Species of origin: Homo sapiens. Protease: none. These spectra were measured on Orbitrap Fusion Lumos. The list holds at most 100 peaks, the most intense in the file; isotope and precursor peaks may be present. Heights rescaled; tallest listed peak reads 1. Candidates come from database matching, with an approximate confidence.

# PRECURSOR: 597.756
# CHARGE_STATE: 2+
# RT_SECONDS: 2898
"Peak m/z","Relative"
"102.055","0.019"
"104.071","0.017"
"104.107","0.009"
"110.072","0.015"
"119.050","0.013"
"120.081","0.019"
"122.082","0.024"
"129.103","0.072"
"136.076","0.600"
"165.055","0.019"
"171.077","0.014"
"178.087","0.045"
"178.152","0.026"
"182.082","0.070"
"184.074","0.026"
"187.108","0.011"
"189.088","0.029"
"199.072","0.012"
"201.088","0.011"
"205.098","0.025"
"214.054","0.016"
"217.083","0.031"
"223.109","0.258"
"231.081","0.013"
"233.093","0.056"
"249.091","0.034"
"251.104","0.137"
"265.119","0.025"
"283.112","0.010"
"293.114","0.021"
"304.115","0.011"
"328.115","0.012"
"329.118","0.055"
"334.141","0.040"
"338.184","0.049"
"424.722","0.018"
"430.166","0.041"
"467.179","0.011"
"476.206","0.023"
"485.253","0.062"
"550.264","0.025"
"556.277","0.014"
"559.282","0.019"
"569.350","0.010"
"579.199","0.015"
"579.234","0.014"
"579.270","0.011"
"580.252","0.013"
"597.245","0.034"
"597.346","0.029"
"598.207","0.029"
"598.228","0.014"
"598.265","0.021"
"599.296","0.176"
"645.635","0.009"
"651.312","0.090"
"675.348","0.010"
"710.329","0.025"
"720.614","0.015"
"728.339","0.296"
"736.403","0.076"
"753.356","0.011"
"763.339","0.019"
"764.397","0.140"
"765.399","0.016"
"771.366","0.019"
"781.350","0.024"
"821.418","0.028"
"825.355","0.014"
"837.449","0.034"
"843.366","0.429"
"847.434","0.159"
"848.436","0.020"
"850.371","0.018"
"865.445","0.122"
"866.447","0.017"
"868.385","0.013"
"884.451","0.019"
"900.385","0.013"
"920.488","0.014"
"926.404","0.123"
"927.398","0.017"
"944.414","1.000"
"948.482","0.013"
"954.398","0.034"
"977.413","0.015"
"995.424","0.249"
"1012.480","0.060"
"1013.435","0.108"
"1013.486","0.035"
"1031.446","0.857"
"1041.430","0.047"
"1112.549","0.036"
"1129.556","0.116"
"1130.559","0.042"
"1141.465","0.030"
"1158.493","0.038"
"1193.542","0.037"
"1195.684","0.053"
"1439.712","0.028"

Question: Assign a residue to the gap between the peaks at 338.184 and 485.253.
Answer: A gap of 147.069 fits phenylalanine (F), residue mass 147.068.

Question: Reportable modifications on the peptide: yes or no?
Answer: No, none to report.

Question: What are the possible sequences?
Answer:
  YSTDENFRY: 99%

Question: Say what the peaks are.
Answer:
| m/z | ion |
|---|---|
| 102.055 | E immonium |
| 120.081 | F immonium |
| 136.076 | Y immonium |
| 171.077 | internal-ST-H2O |
| 182.082 | y1 |
| 189.088 | internal-ST |
| 199.072 | internal-TD-H2O |
| 217.083 | internal-TD |
| 223.109 | a2 |
| 233.093 | b2-H2O |
| 251.104 | b2 |
| 304.115 | internal-STD |
| 334.141 | b3-H2O |
| 338.184 | y2 |
| 467.179 | b4 |
| 485.253 | y3 |
| 710.329 | y5-H2O |
| 728.339 | y5 |
| 825.355 | y6-H2O |
| 843.366 | y6 |
| 926.404 | y7-H2O |
| 944.414 | y7 |
| 995.424 | b8-H2O |
| 1013.435 | b8 |
| 1031.446 | y8 |

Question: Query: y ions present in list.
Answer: y1, y2, y3, y5, y6, y7 and y8.

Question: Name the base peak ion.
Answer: mz=944.414; ion=y7; description=the last 7 residues (TDENFRY), charge 1+

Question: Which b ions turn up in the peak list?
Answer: b2, b4 and b8.